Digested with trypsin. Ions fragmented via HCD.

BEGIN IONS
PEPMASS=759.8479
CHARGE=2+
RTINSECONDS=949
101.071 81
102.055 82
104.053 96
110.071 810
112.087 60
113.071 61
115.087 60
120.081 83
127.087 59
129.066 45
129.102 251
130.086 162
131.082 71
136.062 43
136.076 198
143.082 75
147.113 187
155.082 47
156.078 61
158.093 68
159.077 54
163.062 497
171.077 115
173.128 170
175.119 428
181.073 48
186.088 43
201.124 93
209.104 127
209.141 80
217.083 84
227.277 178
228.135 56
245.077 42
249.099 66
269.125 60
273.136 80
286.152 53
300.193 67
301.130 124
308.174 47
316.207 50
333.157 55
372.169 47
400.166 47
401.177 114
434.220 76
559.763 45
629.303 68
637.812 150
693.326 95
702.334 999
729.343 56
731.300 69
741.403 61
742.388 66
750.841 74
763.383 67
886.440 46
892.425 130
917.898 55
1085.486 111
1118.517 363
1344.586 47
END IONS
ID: DERPEEVTEMQR
Confidence: confident
Calculated mass: 1517.6780 Da | Explained intensity: 42% | Bond coverage: 7 of 11 | Observed mass: 1517.681 Da | Specificity: one end was not made by the enzyme
Peak assignments: y11^2 702.334 | y1 175.119 | y9 1118.517 | y10^2 637.812 | y7 892.425 | b3 401.177 | b9 1085.486 | imm M 104.053 | y11-H2O^2 693.326 | a2 217.083 | imm E 102.055 | imm Q 101.071 | y3 434.220 | parent-H2O^2 750.841 | y1-NH3 158.093 | y10-NH3^2 629.303 | y6 763.383 | imm R-NH3 112.087 | y2-NH3 286.152 | b11 1344.586 | y9^2 559.763 | b2 245.077